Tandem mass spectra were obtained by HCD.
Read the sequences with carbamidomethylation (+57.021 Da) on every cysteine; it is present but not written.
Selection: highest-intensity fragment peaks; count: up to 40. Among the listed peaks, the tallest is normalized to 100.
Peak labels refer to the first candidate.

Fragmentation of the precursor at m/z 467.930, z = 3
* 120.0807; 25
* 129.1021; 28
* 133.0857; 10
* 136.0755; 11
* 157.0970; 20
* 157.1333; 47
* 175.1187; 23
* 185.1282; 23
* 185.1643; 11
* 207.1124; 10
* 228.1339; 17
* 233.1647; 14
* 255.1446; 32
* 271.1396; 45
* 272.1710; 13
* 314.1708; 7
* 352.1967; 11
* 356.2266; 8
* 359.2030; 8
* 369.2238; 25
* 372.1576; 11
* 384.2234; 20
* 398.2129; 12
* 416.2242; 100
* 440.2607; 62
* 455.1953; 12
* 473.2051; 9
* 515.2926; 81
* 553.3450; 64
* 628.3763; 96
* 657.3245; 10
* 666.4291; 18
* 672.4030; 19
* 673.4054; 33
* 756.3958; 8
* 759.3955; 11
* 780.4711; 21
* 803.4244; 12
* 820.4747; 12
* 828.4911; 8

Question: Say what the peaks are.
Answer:
175.1187  y(1)
272.1710  y(2)
359.2030  y(3)
416.2242  y(4)
515.2926  y(5)
628.3763  y(6)
828.4911  y(8)
185.1282  b(2)
314.1708  b(3)
255.1446  y(2)-NH3
398.2129  y(4)-H2O
657.3245  b(6)-H2O
756.3958  b(7)-H2O
157.1333  a(2)
129.1021  internal-VG-CO
157.0970  internal-VG

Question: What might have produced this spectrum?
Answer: ALELM[+15.9949]TVLVGSPR, probability 0.99

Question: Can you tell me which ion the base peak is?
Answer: The identity of the m/z 416.2242 peak is y(4): the last 4 residues (GSPR), charge 1+.

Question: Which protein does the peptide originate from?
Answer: Galactokinase (GALK1, P51570), residues 56 to 68.